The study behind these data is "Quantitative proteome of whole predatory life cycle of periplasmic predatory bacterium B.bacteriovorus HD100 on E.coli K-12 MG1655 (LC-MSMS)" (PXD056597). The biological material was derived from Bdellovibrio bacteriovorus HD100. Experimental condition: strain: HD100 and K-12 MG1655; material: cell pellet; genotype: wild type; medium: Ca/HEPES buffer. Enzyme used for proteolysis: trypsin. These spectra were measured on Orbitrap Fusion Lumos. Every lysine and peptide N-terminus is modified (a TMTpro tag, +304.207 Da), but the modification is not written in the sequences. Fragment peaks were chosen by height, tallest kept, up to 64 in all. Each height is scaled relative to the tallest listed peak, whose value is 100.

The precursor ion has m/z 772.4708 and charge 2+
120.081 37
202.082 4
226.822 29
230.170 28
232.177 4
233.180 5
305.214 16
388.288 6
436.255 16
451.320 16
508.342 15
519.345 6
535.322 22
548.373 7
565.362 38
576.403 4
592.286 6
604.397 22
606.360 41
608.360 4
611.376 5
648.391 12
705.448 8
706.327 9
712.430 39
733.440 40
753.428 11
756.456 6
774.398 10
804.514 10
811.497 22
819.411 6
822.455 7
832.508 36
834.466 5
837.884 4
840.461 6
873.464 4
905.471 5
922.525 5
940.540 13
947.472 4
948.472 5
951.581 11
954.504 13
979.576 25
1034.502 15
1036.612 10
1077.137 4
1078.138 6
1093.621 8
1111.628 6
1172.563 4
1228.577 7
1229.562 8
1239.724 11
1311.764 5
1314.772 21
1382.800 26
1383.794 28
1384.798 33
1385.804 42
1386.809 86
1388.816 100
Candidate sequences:
#1 TVVDLFNK (prob. 0.90)
Mods: only the fixed ones | Chemical formula: C59[13C]14H120N12[15N]4O19 | Bond coverage: 4 of 7 | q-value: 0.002 | Measured neutral mass: 1542.927 Da | Stretches of unproven order: T1-V3, D4-L5
Annotated peaks:
y(1) 451.320
y(2) 565.362
y(3) 712.430
y(5) 940.540
b(3) 604.397
b(5) 832.508
b(6) 979.576
b(7) 1093.621
y(5)-18 922.525
a(3) 576.403
a(5) 804.514
a(6) 951.581
immonium F 120.081
whole tag 305.214